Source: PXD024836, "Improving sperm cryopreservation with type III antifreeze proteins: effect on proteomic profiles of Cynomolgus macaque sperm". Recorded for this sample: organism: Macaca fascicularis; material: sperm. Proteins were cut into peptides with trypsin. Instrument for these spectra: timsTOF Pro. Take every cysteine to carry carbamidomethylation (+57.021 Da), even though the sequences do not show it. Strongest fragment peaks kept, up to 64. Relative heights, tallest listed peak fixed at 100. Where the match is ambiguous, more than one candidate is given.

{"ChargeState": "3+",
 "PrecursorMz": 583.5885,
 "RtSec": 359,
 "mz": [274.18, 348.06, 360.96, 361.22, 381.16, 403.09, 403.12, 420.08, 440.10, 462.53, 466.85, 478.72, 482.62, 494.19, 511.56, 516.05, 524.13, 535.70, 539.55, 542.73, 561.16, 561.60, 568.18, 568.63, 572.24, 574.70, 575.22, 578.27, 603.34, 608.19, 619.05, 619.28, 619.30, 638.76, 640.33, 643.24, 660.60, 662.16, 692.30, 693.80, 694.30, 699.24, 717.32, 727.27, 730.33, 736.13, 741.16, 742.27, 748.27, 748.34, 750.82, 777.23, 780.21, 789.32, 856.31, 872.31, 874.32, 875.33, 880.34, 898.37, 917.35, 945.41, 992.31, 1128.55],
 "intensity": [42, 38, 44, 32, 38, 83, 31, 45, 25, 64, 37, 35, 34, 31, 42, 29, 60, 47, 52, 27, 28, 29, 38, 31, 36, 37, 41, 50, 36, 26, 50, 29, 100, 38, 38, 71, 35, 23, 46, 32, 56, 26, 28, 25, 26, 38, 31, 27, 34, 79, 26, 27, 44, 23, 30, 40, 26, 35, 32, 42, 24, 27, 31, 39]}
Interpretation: TNFHEN[Deamidated]EKEEESVR
Estimated probability: 35%
Runners-up: TN[Deamidated]FHENEKEEESVR, probability 15%
Assigned peaks (best match):
| m/z | ion |
|---|---|
| 619.30 | y5 |
| 748.34 | y6 |
| 361.22 | y3 |
| 693.80 | y11^2 |
| 856.31 | b7-17 |
| 730.33 | y6-18 |
| 727.27 | b6-17 |